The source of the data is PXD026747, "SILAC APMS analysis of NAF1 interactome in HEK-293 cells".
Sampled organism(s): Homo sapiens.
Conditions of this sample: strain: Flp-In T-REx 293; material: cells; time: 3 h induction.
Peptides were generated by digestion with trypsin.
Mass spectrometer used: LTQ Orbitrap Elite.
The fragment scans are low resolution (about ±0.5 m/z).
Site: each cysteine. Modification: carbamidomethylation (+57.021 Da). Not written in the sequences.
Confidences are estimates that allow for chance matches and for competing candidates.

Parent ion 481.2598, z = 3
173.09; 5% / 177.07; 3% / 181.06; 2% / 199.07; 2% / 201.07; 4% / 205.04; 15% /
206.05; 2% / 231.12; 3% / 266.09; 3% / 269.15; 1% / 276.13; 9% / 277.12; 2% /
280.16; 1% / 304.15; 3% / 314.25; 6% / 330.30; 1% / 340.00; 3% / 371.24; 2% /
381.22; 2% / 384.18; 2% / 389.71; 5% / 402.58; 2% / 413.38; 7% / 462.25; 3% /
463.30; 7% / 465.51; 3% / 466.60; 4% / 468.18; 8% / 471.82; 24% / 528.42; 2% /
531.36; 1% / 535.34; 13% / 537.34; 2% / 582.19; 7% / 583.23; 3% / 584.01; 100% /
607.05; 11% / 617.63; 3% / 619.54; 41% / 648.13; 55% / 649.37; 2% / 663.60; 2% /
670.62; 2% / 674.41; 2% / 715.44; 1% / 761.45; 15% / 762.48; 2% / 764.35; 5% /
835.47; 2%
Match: FGAPPHAGGGIGLER(+6.02) (very strong)
Theoretical neutral mass: 1440.7569 Da | Precursor error: +0.4 ppm | Bonds covered: 7 of 14 | Protein: Aspartate--tRNA ligase, cytoplasmic (DARS1, P14868) | Protein positions: 461-475 | Protein's organism: Homo sapiens | Order not fixed by the main ion series: P5-H6, G8-E14
Assignments: y(1) (181.06), y(8) (764.35), y(9) (835.47), y(11)^2 (535.34), y(12)^2 (584.01), y(13)^2 (619.54), y(14)^2 (648.13), b(2) (205.04), b(3) (276.13), b(6) (607.05), b(6)^2 (304.15), y(4)-H2O (462.25), y(4)-NH3 (463.30), a(2) (177.07)